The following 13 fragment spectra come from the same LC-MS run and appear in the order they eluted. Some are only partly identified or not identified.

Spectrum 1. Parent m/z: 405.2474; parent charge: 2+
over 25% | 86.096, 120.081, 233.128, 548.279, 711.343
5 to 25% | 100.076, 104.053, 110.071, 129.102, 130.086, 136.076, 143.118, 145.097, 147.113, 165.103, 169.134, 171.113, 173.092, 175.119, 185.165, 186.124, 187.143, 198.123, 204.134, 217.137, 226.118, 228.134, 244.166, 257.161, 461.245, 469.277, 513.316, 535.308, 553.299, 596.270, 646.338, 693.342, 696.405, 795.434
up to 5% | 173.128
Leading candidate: IGGLPQPK (99%)
Bond coverage: 6 of 7
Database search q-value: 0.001
Precursor neutral mass: 808.480 Da
Peak labels: 86.10 is immonium L/I | 129.10 is y(1)-H2O | 130.09 is y(1)-NH3 | 143.12 is a(2) | 147.11 is y(1) | 171.11 is b(2) | 228.13 is b(3) | 244.17 is y(2) | 469.28 is y(4) | 696.41 is y(7)

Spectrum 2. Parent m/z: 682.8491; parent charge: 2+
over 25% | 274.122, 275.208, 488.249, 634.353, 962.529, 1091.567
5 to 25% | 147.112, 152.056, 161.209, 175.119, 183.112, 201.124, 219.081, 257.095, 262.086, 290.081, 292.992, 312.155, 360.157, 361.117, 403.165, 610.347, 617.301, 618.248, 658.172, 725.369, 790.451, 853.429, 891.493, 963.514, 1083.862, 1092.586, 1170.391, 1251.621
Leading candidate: IC(+57.02)EATGVPFDKK (99%)
Bond coverage: 8 of 11
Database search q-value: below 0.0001
Precursor neutral mass: 1363.684 Da
Peak labels: 147.11 is y(1) | 262.09 is internal-C(+57.02)E-CO | 274.12 is b(2) | 275.21 is y(2) | 290.08 is internal-C(+57.02)E | 360.16 is internal-PFD | 361.12 is internal-C(+57.02)EA | 403.17 is b(3) | 488.25 is internal-PFDK | 617.30 is y(11)-H2O++ | 634.35 is y(5) | 790.45 is y(7) | 891.49 is y(8) | 962.53 is y(9) | 1091.57 is y(10) | 1251.62 is y(11)

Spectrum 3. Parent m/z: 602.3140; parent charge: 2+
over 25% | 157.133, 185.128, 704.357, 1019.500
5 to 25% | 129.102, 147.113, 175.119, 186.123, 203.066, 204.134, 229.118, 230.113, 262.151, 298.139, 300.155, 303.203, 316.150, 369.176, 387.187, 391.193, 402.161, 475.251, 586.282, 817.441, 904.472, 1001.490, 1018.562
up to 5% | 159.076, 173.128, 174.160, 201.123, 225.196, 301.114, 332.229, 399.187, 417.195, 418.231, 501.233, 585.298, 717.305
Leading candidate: ALDSLTQGDVGK (99%)
Bond coverage: 9 of 11
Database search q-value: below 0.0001
Precursor neutral mass: 1202.613 Da
Peak labels: 129.10 is y(1)-H2O | 147.11 is y(1) | 157.13 is a(2) | 173.13 is internal-SL-CO | 185.13 is b(2) | 186.12 is y(2)-H2O | 201.12 is internal-SL | 203.07 is internal-DS | 204.13 is y(2) | 229.12 is internal-LD | 230.11 is internal-TQ | 298.14 is internal-LDS-H2O | 300.16 is b(3) | 301.11 is internal-QGD | 303.20 is y(3) | 316.15 is internal-LDS | 369.18 is b(4)-H2O | 387.19 is b(4) | 402.16 is internal-TQGD | 417.20 is internal-DSLT | 418.23 is y(4) | 475.25 is y(5) | 585.30 is y(6)-H2O | 586.28 is y(6)-NH3 | 704.36 is y(7) | 817.44 is y(8) | 904.47 is y(9) | 1001.49 is y(10)-H2O | 1019.50 is y(10)

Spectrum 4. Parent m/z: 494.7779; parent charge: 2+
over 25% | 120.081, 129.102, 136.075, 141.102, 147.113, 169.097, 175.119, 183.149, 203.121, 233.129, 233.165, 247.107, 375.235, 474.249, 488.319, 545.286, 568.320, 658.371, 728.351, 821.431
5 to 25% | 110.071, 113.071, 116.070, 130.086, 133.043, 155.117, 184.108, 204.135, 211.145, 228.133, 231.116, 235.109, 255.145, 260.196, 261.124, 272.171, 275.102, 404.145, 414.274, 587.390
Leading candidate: VMVQIVDGK (90%)
Bond coverage: 3 of 8
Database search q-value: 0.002
Precursor neutral mass: 987.541 Da
Peak labels: 129.10 is y(1)-H2O | 130.09 is y(1)-NH3 | 147.11 is y(1) | 203.12 is a(2) | 204.14 is y(2) | 231.12 is b(2)
Probable second peptide in the scan: APYLAPMAR/2 at m/z 495.27, with 169.10 is b(2) | 175.12 is y(1) | 474.25 is y(4) | 545.29 is y(5) | 658.37 is y(6) | 821.43 is y(7)

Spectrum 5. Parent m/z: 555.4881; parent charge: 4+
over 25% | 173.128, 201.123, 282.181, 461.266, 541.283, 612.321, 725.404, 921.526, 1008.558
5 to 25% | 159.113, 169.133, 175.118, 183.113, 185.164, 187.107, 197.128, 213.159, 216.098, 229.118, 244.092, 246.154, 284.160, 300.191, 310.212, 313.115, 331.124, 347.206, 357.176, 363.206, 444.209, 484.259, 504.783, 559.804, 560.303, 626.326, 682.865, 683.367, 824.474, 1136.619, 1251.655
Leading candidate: MYVC(+57.02)GMTVYDYC(+57.02)HVGHAR (60%)
Precursor neutral mass: 2217.923 Da
Peak labels: 175.12 is y(1) | 246.15 is y(2)
Probable second peptide in the scan: LSVLDQSPVIAGHTAR/3 at m/z 555.31, with 201.12 is b(2) | 300.19 is b(3) | 347.21 is y(3) | 484.26 is y(4) | 541.28 is y(5) | 612.32 is y(6) | 725.40 is y(7) | 824.47 is y(8) | 921.53 is y(9) | 1008.56 is y(10) | 1136.62 is y(11)

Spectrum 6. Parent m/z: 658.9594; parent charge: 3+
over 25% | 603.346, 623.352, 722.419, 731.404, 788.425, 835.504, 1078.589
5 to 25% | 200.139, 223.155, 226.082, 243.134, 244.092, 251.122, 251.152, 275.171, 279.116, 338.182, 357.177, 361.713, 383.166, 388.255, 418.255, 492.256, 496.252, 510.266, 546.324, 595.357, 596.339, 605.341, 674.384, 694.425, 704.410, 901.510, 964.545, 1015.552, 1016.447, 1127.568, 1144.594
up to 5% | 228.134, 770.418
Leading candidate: MFVWGNHSPTMYADYR (60%)
Precursor neutral mass: 1973.856 Da
Peak labels: 251.12 is a(2) | 279.12 is b(2) | 338.18 is y(2) | 1016.45 is y(8)

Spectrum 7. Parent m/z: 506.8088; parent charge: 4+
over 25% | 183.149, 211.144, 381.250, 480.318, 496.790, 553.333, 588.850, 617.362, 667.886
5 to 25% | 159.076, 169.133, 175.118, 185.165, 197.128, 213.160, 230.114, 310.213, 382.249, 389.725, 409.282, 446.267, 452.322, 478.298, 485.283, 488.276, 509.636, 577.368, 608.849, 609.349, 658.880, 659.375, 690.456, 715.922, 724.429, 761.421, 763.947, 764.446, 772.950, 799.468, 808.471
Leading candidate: VPLVAPLTGAITLHRPVNR (98%)
Bond coverage: 14 of 18
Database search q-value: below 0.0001
Precursor neutral mass: 2023.206 Da
Peak labels: 159.08 is internal-TG | 169.13 is a(2) | 175.12 is y(1) | 183.15 is internal-PL-CO | 185.17 is internal-LV-CO | 197.13 is b(2) | 211.14 is internal-PL | 213.16 is internal-LV | 230.11 is internal-TGA | 310.21 is b(3) | 381.25 is internal-PLVA | 389.73 is y(6)++ | 409.28 is b(4) | 446.27 is y(7)++ | 452.32 is a(5) | 480.32 is b(5) | 485.28 is y(4) | 488.28 is y(8)-NH3++ | 496.79 is y(8)++ | 553.33 is y(9)++ | 577.37 is b(6) | 588.85 is y(10)++ | 608.85 is y(11)-NH3++ | 609.35 is y(11)-NH3++ isotope | 617.36 is y(11)++ | 658.88 is y(12)-H2O++ | 659.38 is y(12)-NH3++ | 667.89 is y(12)++ | 690.46 is b(7) | 715.92 is y(13)-NH3++ | 724.43 is y(13)++ | 761.42 is y(6)-NH3 | 763.95 is y(14)-H2O++ | 764.45 is y(14)-NH3++ | 772.95 is y(14)++ | 799.47 is y(15)-H2O++ | 808.47 is y(15)++

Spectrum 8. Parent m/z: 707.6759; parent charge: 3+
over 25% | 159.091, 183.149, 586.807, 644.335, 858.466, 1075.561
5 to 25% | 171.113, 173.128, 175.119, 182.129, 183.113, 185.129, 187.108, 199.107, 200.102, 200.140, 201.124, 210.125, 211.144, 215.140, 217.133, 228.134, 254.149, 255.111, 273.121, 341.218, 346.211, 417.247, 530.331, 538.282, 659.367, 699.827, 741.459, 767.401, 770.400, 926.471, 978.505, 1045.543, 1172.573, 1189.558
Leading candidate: GSQFYLAM(+15.99)YWAQELAAQK (90%)
Bond coverage: 6 of 17
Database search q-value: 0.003
Precursor neutral mass: 2120.006 Da
Peak labels: 159.09 is immonium W | 255.11 is b(3)-H2O | 273.12 is b(3) | 346.21 is y(3) | 417.25 is y(4) | 530.33 is y(5) | 659.37 is y(6) | 770.40 is y(7)-NH3 | 858.47 is y(8)

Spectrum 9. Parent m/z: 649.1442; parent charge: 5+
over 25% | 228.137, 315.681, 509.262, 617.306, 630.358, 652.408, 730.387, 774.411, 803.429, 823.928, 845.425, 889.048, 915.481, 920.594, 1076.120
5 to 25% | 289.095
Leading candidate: RPFTDLDC(+57.02)QMVEWFLPTGKPIHVLLTK (60%)
Precursor neutral mass: 3240.685 Da
Peak labels: 617.31 is b(5) | 652.41 is y(12)++ | 730.39 is b(6) | 845.43 is b(7) | 920.59 is y(8)

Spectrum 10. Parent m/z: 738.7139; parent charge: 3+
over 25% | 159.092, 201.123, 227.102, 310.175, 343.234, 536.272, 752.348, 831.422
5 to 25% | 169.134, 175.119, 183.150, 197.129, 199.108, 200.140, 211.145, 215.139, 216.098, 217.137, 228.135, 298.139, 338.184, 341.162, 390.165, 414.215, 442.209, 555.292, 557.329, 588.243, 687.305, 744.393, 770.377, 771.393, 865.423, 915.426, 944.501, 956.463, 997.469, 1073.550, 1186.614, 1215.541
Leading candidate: DLPNDFNVIIEISAQSDPVK (90%)
Bond coverage: 7 of 19
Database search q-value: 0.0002
Precursor neutral mass: 2213.120 Da
Peak labels: 201.12 is a(2) | 343.23 is y(3) | 744.39 is y(7) | 831.42 is y(8) | 915.43 is b(8) | 944.50 is y(9) | 1073.55 is y(10) | 1186.61 is y(11)
Probable second peptide in the scan: TPGWISQWEEMITDPEYK/3 at m/z 737.34, with 199.11 is b(2) | 310.18 is y(2) | 442.21 is b(4) | 536.27 is y(4) | 555.29 is b(5) | 752.35 is y(6) | 956.46 is b(8)

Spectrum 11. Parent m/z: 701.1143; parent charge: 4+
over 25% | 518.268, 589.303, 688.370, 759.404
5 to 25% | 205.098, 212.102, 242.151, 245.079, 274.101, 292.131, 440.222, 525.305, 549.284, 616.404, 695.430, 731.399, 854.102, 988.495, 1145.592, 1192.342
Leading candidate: AGSPLVVALGEDESFLASDALAVAGTANR (60%)
Precursor neutral mass: 2800.428 Da
Peak labels: 242.15 is internal-ALG | 274.10 is internal-ASD | 518.27 is y(5) | 525.31 is b(6) | 589.30 is y(6) | 688.37 is y(7) | 759.40 is y(8) | 1145.59 is y(12)

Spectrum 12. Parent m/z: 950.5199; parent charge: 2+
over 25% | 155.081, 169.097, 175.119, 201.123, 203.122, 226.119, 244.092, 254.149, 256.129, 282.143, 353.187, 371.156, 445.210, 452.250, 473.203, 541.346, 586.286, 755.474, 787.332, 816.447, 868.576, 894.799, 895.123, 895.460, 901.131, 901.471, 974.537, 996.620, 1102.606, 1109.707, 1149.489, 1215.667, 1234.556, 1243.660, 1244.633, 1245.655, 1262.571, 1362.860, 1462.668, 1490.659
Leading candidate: (-17.03)-QFDVLVIGAGPGGYIAAIR (90%)
Bond coverage: 6 of 18
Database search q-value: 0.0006
Precursor neutral mass: 1899.025 Da
Peak labels: 175.12 is y(1) | 445.21 is a(4) | 473.20 is b(4) | 586.29 is b(5) | 974.54 is y(10) | 1102.61 is y(12) | 1215.67 is y(13)

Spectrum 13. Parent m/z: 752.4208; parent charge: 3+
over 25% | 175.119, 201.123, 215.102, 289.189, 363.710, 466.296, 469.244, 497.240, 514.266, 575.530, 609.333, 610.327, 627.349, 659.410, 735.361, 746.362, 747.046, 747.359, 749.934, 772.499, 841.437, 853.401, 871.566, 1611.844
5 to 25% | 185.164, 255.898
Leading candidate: QASGAVIVDVEDTVVLATVVAAK (90%)
Bond coverage: 7 of 22
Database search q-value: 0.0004
Precursor neutral mass: 2254.241 Da
Peak labels: 201.12 is y(2)-NH3 | 215.10 is internal-VD | 289.19 is y(3) | 497.24 is b(6)-NH3 | 514.27 is b(6) | 609.33 is b(7)-H2O | 610.33 is b(7)-NH3 | 627.35 is b(7) | 659.41 is y(7) | 772.50 is y(8) | 841.44 is b(9) | 871.57 is y(9)

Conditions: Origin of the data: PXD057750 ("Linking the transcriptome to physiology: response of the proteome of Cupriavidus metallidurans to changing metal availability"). The material is from Cupriavidus metallidurans CH34. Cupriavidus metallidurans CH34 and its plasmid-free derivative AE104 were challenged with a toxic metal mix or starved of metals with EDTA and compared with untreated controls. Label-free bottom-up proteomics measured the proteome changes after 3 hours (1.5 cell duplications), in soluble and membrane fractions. Sample details: medium: Tris-buffered mineral salt medium with sodium gluconate. Enzymatic digestion was performed using trypsin. The instrument in this experiment was Orbitrap Exploris 480; ions were fragmented by HCD.